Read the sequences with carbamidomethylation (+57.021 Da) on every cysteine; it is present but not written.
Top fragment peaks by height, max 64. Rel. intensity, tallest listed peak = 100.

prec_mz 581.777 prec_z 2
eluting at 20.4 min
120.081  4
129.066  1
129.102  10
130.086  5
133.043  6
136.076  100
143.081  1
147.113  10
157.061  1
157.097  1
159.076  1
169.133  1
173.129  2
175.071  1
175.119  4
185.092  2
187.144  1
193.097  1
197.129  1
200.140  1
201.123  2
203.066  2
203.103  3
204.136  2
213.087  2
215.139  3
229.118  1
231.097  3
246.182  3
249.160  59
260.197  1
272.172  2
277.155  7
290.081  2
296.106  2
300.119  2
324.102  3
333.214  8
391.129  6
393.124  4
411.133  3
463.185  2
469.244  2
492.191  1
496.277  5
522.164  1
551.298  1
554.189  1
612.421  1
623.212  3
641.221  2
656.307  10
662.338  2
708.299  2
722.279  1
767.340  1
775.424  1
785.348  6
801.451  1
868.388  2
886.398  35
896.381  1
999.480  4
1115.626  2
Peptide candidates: {"YITECYSVK": "99%"}
Mods: only the fixed ones | Chemical formula: C52H79N11O17S | Calculated mass: 1161.5376 Da | Explained intensity: 84% | Cleavages seen: 8 of 8 | Neutral mass: 1161.539 Da | Order not fixed by the main ion series: none
Ions assigned:
120.081  4 [unknown]
129.066  1 [unknown]
129.102  10 [y1-18]
130.086  5 [y1-17]
133.043  6 [Imm-C(cam)]
136.076  100 [Imm-Y]
143.081  1 [unknown]
147.113  10 [y1]
157.061  1 [unknown]
157.097  1 [unknown]
159.076  1 [unknown]
169.133  1 [unknown]
173.129  2 [unknown]
175.071  1 [unknown]
175.119  4 [unknown]
185.092  2 [unknown]
187.144  1 [internal-IT-28]
193.097  1 [unknown]
197.129  1 [internal-IT-18]
200.140  1 [unknown]
201.123  2 [unknown]
203.066  2 [unknown]
203.103  3 [internal-TE-28]
204.136  2 [unknown]
213.087  2 [internal-TE-18]
215.139  3 [internal-IT]
229.118  1 [unknown]
231.097  3 [internal-TE]
246.182  3 [y2]
249.160  59 [a2]
260.197  1 [unknown]
272.172  2 [unknown]
277.155  7 [b2]
290.081  2 [internal-EC]
296.106  2 [internal-CY-28]
300.119  2 [unknown]
324.102  3 [internal-CY]
333.214  8 [y3]
391.129  6 [internal-TEC]
393.124  4 [internal-CYS-18]
411.133  3 [internal-CYS]
463.185  2 [unknown]
469.244  2 [unknown]
492.191  1 [unknown]
496.277  5 [y4]
522.164  1 [unknown]
551.298  1 [unknown]
554.189  1 [internal-TECY]
612.421  1 [unknown]
623.212  3 [unknown]
641.221  2 [unknown]
656.307  10 [y5]
662.338  2 [unknown]
708.299  2 [unknown]
722.279  1 [unknown]
767.340  1 [y6-18]
775.424  1 [unknown]
785.348  6 [y6]
801.451  1 [unknown]
868.388  2 [y7-18]
886.398  35 [y7]
896.381  1 [unknown]
999.480  4 [y8]
1115.626  2 [unknown]

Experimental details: Cleaved with trypsin. Data were collected with HCD fragmentation on Q Exactive HF.